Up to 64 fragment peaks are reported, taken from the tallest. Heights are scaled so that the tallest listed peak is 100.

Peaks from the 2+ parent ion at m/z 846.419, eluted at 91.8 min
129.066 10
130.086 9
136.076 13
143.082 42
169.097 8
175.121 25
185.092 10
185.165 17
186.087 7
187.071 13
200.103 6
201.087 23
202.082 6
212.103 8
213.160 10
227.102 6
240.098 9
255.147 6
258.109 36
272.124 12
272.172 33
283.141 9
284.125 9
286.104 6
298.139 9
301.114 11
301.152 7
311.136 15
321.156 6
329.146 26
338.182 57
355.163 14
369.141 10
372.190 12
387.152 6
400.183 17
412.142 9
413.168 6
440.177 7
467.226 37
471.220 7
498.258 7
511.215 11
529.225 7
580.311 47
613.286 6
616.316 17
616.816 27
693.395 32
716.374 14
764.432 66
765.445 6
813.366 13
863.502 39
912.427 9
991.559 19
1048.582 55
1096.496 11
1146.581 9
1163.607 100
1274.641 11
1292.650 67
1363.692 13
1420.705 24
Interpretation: AAEGAEN[Deamidated]GQVAIIEYR (confident, 99%)
Modifications: deamidation on N7
Elemental formula: C72H114N20O27
Theoretical neutral mass: 1690.8162 Da
Share of listed intensity explained: 74%
Bond coverage: 14 of 15
Organism: Caenorhabditis elegans
Measured neutral mass: 1690.823 Da
Order not shown by the fragments: none
Assignments: int GA 129.066, immonium Y 136.076, b2 143.082, y1 175.121, int GQ 186.087, int EG 187.071, int AE 201.087, int AEG-H2O 240.098, int AEG 258.109, b3 272.124, int N[Deamidated]GQ 301.114, a4 301.152, b4-H2O 311.136, y2-NH3 321.156, b4 329.146, y2 338.182, a5 372.190, int EGAE 387.152, b5 400.183, y3 467.226, b6-H2O 511.215, b6 529.225, y4 580.311, y5 693.395, y6 764.432, y7 863.502, y8 991.559, y9 1048.582, y10-NH3 1146.581, y10 1163.607, y11-H2O 1274.641, y11 1292.650, y12 1363.692, y13 1420.705

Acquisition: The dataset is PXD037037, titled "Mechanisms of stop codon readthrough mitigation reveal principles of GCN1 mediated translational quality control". Species listed for the study: Caenorhabditis elegans and Homo sapiens. Cleaved with trypsin. Instrument: Q Exactive HF; fragmentation: HCD.